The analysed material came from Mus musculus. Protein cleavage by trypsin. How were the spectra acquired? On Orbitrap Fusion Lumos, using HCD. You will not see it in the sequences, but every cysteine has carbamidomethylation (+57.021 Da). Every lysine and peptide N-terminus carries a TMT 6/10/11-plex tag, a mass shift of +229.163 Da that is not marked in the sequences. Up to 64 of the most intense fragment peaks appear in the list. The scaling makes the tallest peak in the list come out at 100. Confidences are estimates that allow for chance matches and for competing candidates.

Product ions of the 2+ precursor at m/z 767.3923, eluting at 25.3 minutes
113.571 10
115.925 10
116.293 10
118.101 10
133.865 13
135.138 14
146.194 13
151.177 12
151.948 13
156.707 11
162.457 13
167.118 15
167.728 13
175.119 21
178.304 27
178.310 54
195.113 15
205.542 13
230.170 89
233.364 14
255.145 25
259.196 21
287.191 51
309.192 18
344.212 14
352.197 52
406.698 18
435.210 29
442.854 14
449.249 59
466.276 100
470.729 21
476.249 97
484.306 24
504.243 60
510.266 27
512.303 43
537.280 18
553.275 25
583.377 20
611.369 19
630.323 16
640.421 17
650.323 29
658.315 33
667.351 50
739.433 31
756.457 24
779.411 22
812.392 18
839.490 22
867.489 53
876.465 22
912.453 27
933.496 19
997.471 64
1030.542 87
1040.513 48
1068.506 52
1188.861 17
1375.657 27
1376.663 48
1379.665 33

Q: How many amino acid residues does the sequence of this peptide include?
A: Peptide length = 15 residues.

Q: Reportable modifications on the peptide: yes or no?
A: No reportable modification.

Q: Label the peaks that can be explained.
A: [(167.118, "int PP-CO"), (175.119, "y1"), (195.113, "int PP"), (230.170, "cleaved tag"), (255.145, "y2-NH3"), (259.196, "a1"), (287.191, "b1"), (344.212, "b2"), (352.197, "y3-NH3"), (449.249, "y4-NH3"), (466.276, "y4"), (476.249, "a3"), (504.243, "b3"), (630.323, "a5"), (658.315, "b5"), (779.411, "y9"), (812.392, "b7"), (876.465, "y10"), (933.496, "y11"), (997.471, "b10"), (1030.542, "y12"), (1040.513, "a11"), (1068.506, "b11")]

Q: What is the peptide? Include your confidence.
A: GGCPGPGGAGAPPPR - 99%

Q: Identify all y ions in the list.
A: y1, y4, y9, y10, y11 and y12.

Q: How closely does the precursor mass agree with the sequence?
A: A theoretical m/z of 767.3933 puts the error at -1.3 ppm.